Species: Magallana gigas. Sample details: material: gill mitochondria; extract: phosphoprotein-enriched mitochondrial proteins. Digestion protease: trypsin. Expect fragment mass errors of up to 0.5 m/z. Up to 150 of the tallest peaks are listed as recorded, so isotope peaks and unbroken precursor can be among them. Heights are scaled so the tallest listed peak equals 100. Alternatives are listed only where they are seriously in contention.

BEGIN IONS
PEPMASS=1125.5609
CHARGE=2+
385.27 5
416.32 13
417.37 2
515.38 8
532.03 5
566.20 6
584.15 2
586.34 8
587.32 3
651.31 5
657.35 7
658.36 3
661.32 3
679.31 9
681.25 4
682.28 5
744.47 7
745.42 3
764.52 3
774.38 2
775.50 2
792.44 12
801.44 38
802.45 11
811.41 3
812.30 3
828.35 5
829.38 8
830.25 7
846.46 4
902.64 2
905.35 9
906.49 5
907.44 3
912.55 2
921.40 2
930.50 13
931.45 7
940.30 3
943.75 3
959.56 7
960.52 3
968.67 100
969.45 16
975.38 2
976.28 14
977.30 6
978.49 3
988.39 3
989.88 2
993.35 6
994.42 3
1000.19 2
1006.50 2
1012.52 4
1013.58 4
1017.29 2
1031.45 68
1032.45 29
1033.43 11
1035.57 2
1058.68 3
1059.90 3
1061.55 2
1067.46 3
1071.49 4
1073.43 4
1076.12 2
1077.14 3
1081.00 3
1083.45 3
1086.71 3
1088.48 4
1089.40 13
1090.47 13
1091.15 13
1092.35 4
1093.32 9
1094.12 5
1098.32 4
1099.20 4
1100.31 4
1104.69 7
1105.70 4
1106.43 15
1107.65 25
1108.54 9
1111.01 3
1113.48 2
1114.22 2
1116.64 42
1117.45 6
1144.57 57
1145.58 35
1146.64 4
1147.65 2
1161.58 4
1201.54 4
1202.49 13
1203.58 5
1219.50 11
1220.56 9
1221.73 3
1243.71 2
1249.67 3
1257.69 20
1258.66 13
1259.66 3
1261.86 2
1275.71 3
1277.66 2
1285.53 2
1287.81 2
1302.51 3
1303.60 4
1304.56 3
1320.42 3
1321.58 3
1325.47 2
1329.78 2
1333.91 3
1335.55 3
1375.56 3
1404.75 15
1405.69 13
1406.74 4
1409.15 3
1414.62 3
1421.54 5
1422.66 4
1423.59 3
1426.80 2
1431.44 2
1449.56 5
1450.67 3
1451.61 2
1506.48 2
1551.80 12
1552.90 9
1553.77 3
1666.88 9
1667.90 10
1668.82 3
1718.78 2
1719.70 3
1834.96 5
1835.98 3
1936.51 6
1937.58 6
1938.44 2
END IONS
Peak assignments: 968.67 (y18(2+)); 1031.45 (y10); 1144.57 (y11); 1116.64 (p-H2O(2+)); 801.44 (y8); 1145.58 (y11+i); 1032.45 (y10+i); 1257.69 (y12); 1404.75 (y13); 1106.43 (b10); 976.28 (b9-NH3); 930.50 (y9); 1202.49 (b11-NH3); 1089.40 (b10-NH3); 1405.69 (y13+i); 416.32 (y3); 1258.66 (y12+i); 1551.80 (y14); 1219.50 (b11); 802.45 (y8+i); 1667.90 (y15+i); 1220.56 (b11+i); 1666.88 (y15); 1552.90 (y14+i); 829.38 (b8-NH3); 515.38 (y4); 586.34 (y5); 931.45 (y9+i); 657.35 (y6); 744.47 (y7); 566.20 (b6-H2O); 977.30 (b9-NH3+i); 993.35 (b9); 1203.58 (b11-NH3+i); 682.28 (b7-NH3); 1449.56 (b13); 828.35 (b8-H2O); 681.25 (b7-H2O); 1088.48 (b10-H2O); 1201.54 (b11-H2O); 1303.60 (b12-NH3); 994.42 (b9+i); 1304.56 (b12-NH3+i); 745.42 (y7+i); 658.36 (y6+i); 1450.67 (b13+i); 587.32 (y5+i); 1302.51 (b12-H2O); 1719.70 (b17-NH3+i); 417.37 (y3+i); 912.55 (y9-H2O); 584.15 (b6); 1718.78 (b17-NH3); 975.38 (b9-H2O)
Potential peptides:
1. QGEPGDDFFIITEGSAAVLQR (prob. 90%)
Calculated monoisotopic mass: 2249.0964 Da | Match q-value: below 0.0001 | Neutral mass: 2249.107 Da